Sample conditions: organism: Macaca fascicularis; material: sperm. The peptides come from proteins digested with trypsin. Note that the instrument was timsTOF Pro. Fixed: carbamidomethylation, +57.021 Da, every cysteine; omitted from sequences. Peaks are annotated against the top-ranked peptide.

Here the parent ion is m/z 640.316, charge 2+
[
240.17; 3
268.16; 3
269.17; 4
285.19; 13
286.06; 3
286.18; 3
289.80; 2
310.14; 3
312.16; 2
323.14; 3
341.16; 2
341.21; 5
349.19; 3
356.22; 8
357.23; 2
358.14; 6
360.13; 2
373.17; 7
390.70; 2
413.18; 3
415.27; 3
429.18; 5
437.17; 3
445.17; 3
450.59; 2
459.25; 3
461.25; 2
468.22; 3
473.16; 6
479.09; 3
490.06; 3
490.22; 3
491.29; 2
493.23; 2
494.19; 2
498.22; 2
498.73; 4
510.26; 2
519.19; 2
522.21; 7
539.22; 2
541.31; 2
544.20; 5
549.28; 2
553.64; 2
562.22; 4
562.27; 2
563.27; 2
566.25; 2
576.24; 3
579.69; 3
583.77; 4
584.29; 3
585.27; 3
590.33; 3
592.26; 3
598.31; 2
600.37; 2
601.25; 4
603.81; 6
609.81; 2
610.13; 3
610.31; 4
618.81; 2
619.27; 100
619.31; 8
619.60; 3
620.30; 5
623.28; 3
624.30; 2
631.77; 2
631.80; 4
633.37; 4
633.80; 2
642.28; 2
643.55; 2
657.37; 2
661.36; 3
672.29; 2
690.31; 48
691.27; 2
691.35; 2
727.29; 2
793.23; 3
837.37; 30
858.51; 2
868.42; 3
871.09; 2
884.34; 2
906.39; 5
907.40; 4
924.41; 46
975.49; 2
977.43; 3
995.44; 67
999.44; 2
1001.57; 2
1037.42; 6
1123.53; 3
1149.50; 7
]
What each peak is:
| m/z | ion |
|---|---|
| 522.21 | y4+ |
| 619.27 | y5+ |
| 310.14 | y5++ |
| 690.31 | y6+ |
| 837.37 | y7+ |
| 924.41 | y8+ |
| 995.44 | y9+ |
| 498.22 | y9++ |
| 583.77 | y10++ |
| 285.19 | b2+ |
| 356.22 | b3+ |
| 590.33 | b5+ |
| 661.36 | b6+ |
| 373.17 | y3-H2O+ |
| 601.25 | y5-H2O+ |
| 672.29 | y6-H2O+ |
| 906.39 | y8-H2O+ |
| 977.43 | y9-H2O+ |
| 1149.50 | y10-NH3+ |
| 268.16 | b2-NH3+ |
| 633.37 | a6+ |
| 631.80 | prec-NH3++ |
| 358.14 | internal PME |
| 429.18 | internal APME |
| 473.16 | internal PMED |
Candidates:
1. LK(+43.01)ASFAPMEDK (prob. 0.90)
Explained intensity: 65%
Bonds covered: 7 of 10
Precursor neutral mass: 1278.617 Da